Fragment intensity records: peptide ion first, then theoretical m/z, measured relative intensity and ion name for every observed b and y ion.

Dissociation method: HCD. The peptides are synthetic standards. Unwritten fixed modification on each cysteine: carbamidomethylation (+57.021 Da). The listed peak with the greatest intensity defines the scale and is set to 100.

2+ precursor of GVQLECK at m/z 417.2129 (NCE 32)
307.143 = 100 "y2"
549.270 = 39 "y4"
436.186 = 37 "y3"
157.097 = 32 "b2"
147.113 = 31 "y1"
677.329 = 21 "y5"
285.156 = 15 "b3"
275.139 = 1 "y4^2"

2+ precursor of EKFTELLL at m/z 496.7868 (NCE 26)
748.388 = 100 "b6"
132.102 = 96 "y1"
861.472 = 52 "b7"
245.186 = 49 "y2"
635.304 = 19 "b5"
374.697 = 6 "b6^2"
506.261 = 5 "b4"
431.239 = 4 "b7^2"
258.145 = 4 "b2"
358.270 = 2 "y3"
863.524 = 1 "y7"
487.313 = 1 "y4"
735.429 = 1 "y6"

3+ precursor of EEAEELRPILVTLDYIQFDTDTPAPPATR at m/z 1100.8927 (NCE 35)
541.309 = 100 "y5"
709.399 = 93 "y7"
810.447 = 58 "y8"
1288.617 = 34 "y12"
1141.548 = 33 "y11"
1279.689 = 29 "b11"
1608.848 = 29 "b14"
1026.521 = 26 "y10"
1416.675 = 25 "y13"
857.400 = 19 "b7"
1180.621 = 19 "b10"
925.474 = 18 "y9"
444.257 = 16 "y4"
175.119 = 14 "y1"
1067.537 = 12 "b9"
590.814 = 10 "b10^2"
259.092 = 9 "b2"
640.348 = 9 "b11^2"
276.167 = 9 "y2"
690.872 = 8 "b12^2"
612.346 = 8 "y6"
1529.759 = 8 "y14"
804.928 = 7 "b14^2"
1380.737 = 7 "b12"
1771.911 = 7 "b15"
330.130 = 6 "b3"
1493.821 = 6 "b13"
271.158 = 5 "y5^2"
534.272 = 4 "b9^2"
1884.995 = 4 "b16"
588.215 = 3 "b5"
355.203 = 3 "y7^2"
886.459 = 2 "b15^2"

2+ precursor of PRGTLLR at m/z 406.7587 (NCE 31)
175.119 = 100 "y1"
559.356 = 76 "y5"
525.314 = 48 "b5"
638.398 = 37 "b6"
254.161 = 20 "b2"
358.232 = 18 "y6^2"
401.287 = 7 "y3"
502.335 = 4 "y4"
288.203 = 3 "y2"
263.161 = 3 "b5^2"